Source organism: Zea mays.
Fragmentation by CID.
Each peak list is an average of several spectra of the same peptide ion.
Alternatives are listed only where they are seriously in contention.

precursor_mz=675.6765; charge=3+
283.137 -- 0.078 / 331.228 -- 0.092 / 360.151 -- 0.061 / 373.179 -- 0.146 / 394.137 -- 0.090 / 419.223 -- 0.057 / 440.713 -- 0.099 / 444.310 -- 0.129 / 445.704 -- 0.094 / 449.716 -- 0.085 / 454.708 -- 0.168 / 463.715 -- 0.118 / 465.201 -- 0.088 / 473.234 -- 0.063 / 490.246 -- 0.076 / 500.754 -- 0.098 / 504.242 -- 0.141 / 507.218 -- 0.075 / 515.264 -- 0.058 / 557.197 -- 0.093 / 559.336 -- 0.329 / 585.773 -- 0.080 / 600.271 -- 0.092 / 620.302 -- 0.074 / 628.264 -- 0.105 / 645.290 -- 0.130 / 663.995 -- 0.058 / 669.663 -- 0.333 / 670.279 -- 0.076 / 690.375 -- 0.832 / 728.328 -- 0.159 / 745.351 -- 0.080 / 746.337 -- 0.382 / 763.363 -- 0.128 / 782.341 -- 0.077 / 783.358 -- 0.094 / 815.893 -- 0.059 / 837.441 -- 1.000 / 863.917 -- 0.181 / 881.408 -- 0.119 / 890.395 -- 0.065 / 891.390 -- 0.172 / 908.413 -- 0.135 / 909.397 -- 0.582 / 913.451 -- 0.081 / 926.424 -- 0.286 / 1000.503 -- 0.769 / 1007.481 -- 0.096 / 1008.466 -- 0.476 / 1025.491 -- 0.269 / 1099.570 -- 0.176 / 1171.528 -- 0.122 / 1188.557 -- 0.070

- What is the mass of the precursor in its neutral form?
  The calculation (m/z − 1.00728) × 3 returns 2024.008 Da.

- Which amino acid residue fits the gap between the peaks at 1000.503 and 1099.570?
  Gap 99.067: valine (V), residue mass 99.068.

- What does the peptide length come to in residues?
  17 residues.

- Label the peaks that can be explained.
  331.23 y3, 360.15 internal MDL, 373.18 b7-H2O++, 394.14 internal FMD, 419.22 y7++, 444.31 y4, 454.71 b8-H2O++, 463.72 b8++, 465.20 internal PHET, 473.23 internal MDLL, 500.75 y8++, 504.24 b9-H2O++, 507.22 internal FMDL, 515.26 b5-H2O, 557.20 internal YFMD, 559.34 y5, 585.77 b10-H2O++, 628.26 internal PHETY, 645.29 b6-NH3, 669.66 precursor-H2O+++, 690.38 y6, 745.35 b7-H2O, 746.34 b7-NH3, 763.36 b7, 782.34 b13-H2O++, 837.44 y7, 863.92 y14++, 908.41 b8-H2O, 909.40 b8-NH3, 913.45 y15++, 926.42 b8, 1000.50 y8, 1007.48 b9-H2O, 1008.47 b9-NH3, 1025.49 b9, 1099.57 y9, 1171.53 b10-NH3, 1188.56 b10

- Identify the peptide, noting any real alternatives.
  QAVPHETYVYFMDLLAK (almost certain, 99%)

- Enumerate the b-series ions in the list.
  b7, b8, b9 and b10.

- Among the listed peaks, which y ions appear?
  y3, y4, y5, y6, y7, y8, y9, y14 and y15.

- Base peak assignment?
  At m/z 837.441 the ion is y7, which denotes the last 7 residues (FMDLLAK), charge 1+.

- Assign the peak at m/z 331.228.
  It is y3 at m/z 331.228: the last 3 residues (LAK), charge 1+.